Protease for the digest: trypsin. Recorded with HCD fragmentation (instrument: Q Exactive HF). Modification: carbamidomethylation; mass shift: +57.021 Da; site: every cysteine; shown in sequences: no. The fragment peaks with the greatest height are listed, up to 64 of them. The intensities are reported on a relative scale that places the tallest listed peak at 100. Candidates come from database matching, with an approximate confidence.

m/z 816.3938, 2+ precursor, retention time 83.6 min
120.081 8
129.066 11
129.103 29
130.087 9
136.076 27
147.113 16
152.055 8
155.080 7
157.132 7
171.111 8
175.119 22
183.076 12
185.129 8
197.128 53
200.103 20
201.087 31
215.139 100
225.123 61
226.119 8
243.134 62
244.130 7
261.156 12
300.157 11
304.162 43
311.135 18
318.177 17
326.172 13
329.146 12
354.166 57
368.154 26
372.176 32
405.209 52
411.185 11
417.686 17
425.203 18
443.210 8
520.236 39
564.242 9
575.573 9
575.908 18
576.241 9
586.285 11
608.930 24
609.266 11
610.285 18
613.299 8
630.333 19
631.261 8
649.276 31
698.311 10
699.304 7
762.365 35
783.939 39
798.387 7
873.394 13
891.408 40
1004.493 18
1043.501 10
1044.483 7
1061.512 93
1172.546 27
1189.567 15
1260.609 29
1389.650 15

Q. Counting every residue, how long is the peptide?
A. The peptide has 15 residues.

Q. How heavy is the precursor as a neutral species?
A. With 1.00728 as the proton mass, (m/z − 1.00728) × 2 = 1630.773 Da.

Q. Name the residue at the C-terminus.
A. Lysine [K].

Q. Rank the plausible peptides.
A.
#1 ELEAQGLELEDSGNK - secure

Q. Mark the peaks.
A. y1-18 at 129.103, y1-17 at 130.087, y1 at 147.113, internal GL at 171.111, internal EA-18 at 183.076, internal AQ at 200.103, internal EA at 201.087, a2 at 215.139, b2-18 at 225.123, b2 at 243.134, y2-17 at 244.130, y2 at 261.156, internal GLE at 300.157, internal EAQ-18 at 311.135, y3 at 318.177, internal EAQ at 329.146, b3-18 at 354.166, b3 at 372.176, y4 at 405.209, b4-18 at 425.203, b4 at 443.210, y5 at 520.236, y11-18^2 at 586.285, b6-18 at 610.285, y6 at 649.276, y7 at 762.365, y8-18 at 873.394, y8 at 891.408, y9 at 1004.493, y10-18 at 1043.501, y10-17 at 1044.483, y10 at 1061.512, y11-17 at 1172.546, y11 at 1189.567, y12 at 1260.609, y13 at 1389.650

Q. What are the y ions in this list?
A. y1, y2, y3, y4, y5, y6, y7, y8, y9, y10, y11, y12 and y13.

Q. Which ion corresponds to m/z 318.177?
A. Assignment for m/z 318.177: y3, i.e. the last 3 residues (GNK), charge 1+.